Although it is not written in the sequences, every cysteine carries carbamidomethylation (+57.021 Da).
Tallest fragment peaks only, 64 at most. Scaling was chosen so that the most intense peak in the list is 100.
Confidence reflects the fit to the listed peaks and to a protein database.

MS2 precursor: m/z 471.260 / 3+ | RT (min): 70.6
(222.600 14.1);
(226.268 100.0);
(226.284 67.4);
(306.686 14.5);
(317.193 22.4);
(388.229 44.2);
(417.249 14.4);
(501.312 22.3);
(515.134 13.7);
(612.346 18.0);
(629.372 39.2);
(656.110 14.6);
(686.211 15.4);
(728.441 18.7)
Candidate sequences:
* DAQGLAQVQLAAAR	0.90
Modified residues: none; Formula: C59H102N20O20; Calculated monoisotopic mass: 1410.7579 Da; Bonds covered: 5 of 13; Precursor neutral mass: 1410.758 Da; Residues the ladder does not order: D1-Q7, A12-R14
What each peak is:
ion	m/z
y3+	317.193
y4+	388.229
y5+	501.312
y6-NH3+	612.346
y6+	629.372
y7+	728.441

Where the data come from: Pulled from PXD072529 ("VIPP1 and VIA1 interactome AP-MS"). The study covers Synechocystis sp. PCC 6803 and Chlamydomonas reinhardtii. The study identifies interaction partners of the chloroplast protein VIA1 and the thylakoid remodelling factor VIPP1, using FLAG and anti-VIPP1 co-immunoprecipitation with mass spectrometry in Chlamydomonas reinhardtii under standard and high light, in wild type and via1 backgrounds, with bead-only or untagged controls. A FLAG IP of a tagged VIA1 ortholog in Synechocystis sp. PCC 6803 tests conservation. Experimental condition: extract: co-immunoprecipitation eluate, in-gel trypsin digest. Digestion of the proteins employed trypsin. Fragmentation | HCD.